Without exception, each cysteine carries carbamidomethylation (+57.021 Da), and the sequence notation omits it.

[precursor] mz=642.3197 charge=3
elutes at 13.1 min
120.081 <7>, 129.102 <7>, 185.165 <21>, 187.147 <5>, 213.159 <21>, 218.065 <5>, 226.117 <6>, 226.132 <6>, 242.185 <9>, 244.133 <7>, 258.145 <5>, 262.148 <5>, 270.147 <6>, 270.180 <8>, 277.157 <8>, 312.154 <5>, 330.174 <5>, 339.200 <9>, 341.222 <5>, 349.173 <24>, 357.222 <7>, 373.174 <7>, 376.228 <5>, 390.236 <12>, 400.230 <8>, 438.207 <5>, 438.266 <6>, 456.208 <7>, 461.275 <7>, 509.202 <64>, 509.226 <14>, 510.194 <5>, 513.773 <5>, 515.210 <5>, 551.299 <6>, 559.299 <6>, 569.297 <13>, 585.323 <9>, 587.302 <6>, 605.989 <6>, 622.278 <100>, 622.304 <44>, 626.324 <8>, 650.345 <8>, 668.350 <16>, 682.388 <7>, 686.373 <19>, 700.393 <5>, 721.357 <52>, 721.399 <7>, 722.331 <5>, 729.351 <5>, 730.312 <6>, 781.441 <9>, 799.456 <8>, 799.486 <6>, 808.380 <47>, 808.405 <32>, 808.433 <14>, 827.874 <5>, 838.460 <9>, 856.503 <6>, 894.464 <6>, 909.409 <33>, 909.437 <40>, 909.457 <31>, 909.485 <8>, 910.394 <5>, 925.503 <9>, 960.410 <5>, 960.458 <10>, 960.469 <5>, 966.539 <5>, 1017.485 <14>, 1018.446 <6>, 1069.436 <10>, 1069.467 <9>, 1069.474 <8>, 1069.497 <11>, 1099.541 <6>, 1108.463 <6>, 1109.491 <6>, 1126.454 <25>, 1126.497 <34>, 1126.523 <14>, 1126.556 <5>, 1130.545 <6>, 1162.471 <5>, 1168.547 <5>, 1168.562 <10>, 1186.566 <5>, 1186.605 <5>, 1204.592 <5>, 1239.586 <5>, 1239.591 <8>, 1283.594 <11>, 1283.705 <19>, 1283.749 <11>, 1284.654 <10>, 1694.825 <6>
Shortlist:
* VLGSVETLGCTSVICSDK, probability 0.99
Modified residues: only the fixed ones | Chemical formula: C79H137N21O30S2 | Monoisotopic mass: 1923.9282 Da | Precursor mass error: +4.7 ppm | Bonds covered: 12 of 17 | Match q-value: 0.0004 | From protein: Calcium-transporting ATPase (A0A0K0E519) | Species: Strongyloides stercoralis | Order not shown by the fragments: V1-L2, S4-E6, S16-K18
Peak identities: 129.102 [y1-H2O+], 185.165 [a2+], 213.159 [b2+], 242.185 [a3+], 244.133 [y2-H2O+], 258.145 [int(LGS)], 270.180 [b3+], 339.200 [b4-H2O+], 349.173 [y3+], 373.174 [int(GSVE)], 438.266 [b5-H2O+], 509.202 [y4+], 585.323 [b6+], 622.278 [y5+], 668.350 [b7-H2O+], 686.373 [b7+], 721.357 [y6+], 781.441 [b8-H2O+], 799.456 [b8+], 808.380 [y7+], 838.460 [b9-H2O+], 909.437 [y8+], 1069.467 [y9+], 1099.541 [b11-H2O+], 1108.463 [y10-H2O+], 1126.497 [y10+], 1186.566 [b12-H2O+], 1204.592 [b12+], 1239.586 [y11+]

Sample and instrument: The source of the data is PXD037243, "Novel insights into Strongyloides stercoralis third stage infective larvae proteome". Sample from Strongyloides stercoralis. The sample: material: infective third-stage larvae (iL3); time: 3 days agar plate culture; extract: RapiGest SF in TEAB lysate, tryptic digest. Protein digestion was performed with trypsin. Instrument for these spectra: TripleTOF 5600.